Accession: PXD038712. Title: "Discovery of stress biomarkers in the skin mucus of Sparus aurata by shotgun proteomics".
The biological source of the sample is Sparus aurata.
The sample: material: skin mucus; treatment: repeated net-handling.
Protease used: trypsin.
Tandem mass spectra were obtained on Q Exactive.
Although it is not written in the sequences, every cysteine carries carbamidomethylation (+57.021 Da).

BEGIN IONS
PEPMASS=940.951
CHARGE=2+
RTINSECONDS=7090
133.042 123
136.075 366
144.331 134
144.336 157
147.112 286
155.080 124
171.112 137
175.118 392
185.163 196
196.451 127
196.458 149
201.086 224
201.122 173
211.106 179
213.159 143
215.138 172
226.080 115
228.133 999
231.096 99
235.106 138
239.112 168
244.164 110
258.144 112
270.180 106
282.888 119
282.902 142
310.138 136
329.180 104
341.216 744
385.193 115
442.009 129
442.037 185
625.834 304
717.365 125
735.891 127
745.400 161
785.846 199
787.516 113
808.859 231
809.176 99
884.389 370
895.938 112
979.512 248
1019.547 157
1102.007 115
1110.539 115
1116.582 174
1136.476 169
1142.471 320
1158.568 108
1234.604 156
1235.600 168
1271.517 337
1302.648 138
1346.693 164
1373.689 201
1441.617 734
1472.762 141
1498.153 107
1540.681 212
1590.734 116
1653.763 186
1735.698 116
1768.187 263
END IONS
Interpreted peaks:
| m/z | ion |
|---|---|
| 133.042 | Imm-C(cam) |
| 175.118 | y1 |
| 211.106 | b2-NH3 |
| 228.133 | b2 |
| 270.180 | int. LVG |
| 341.216 | b3 |
| 884.389 | y7 |
| 979.512 | b9-H2O |
| 1142.471 | y9 |
| 1271.517 | y10 |
| 1441.617 | y12 |
| 1540.681 | y13 |
| 1653.763 | y14 |
Best candidate: VQLVGLEEESSEFVCR
Confidence: probable, 90%
Monoisotopic mass: 1879.8986 Da
Share of listed intensity explained: 38%
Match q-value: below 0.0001
Organism: Sparus aurata
Precursor neutral mass: 1879.887 Da
Residues whose order the peaks leave open: V1-Q2, G5-L6, S10-C15